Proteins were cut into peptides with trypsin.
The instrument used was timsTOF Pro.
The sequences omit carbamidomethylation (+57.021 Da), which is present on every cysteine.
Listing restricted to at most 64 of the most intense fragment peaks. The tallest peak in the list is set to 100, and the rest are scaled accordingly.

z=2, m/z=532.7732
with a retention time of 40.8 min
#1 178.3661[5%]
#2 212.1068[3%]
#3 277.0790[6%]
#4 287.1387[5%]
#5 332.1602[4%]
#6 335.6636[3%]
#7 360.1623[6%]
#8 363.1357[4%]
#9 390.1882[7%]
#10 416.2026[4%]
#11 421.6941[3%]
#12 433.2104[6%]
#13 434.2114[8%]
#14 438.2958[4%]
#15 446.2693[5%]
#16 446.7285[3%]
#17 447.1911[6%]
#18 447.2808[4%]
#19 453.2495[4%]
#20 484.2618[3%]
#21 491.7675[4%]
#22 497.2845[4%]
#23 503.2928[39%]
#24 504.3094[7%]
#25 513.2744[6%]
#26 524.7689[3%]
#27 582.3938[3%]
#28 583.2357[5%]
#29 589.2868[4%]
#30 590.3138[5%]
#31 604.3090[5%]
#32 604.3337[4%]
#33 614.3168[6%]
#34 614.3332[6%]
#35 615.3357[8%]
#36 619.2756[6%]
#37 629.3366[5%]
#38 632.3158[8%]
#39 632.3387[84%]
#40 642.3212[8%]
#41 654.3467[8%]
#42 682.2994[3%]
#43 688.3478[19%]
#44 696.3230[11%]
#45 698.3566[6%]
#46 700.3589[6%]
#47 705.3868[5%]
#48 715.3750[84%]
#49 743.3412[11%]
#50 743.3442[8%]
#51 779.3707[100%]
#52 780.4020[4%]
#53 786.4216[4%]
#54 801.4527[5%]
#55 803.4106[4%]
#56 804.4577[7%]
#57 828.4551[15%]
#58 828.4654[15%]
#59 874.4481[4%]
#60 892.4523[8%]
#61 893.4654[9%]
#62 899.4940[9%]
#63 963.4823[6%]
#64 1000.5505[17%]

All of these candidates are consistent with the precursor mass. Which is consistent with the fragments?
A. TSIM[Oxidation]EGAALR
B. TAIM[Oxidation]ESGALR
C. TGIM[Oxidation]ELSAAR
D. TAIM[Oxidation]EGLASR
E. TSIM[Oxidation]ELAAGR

D; TAIM[Oxidation]EGLASR.

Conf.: 0.99
Matched peaks: internal AIM[Oxidation] (332.1602) | y(7)++ (390.1882) | b(4) (433.2104) | y(4) (446.2693) | y(8)++ (446.7285) | internal IM[Oxidation]EG (447.1911) | y(5) (503.2928) | y(6)-H2O (614.3332) | b(6) (619.2756) | y(6) (632.3387) | y(7)-CH4SO (715.3750) | y(7) (779.3707) | y(8)-CH4SO (828.4551) | y(8)-H2O (874.4481) | y(8) (892.4523) | y(9)-CH4SO (899.4940) | y(9) (963.4823)